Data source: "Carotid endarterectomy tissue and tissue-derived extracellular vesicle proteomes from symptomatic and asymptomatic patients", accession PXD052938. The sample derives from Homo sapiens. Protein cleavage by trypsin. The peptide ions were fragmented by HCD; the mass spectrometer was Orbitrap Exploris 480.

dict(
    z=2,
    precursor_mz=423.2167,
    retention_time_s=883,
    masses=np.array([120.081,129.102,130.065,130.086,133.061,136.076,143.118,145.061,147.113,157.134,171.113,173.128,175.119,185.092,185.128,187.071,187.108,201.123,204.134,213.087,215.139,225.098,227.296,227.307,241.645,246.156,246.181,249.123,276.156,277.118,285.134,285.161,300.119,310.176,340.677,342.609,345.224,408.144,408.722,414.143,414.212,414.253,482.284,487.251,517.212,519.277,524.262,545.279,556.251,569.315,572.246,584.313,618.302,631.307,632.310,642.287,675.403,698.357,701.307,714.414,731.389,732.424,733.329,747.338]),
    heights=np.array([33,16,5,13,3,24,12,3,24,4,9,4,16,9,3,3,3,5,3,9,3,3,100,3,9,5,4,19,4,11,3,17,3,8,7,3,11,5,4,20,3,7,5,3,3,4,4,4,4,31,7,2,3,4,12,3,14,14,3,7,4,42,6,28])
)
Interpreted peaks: y1 +R (175.119) | y2 +A (246.156) | y3 +V (345.224) | y4 +H (482.284) | y4^2 (241.645) | y5 +S (569.315) | y5^2 (285.161) | y6 +E (698.357) | b2 +FE (277.118) | y5-H2O^2 (276.156) | y6-H2O^2 (340.677) | a2 (249.123) | precursor-H2O^2 (414.212) | F immonium (120.081)
Putative peptide: FESHVAR
Match confidence: 99%
Mods: none | Share of listed intensity explained: 28% | Organism: Homo sapiens | Precursor neutral mass: 844.419 Da | Cleavage: one end was not made by the enzyme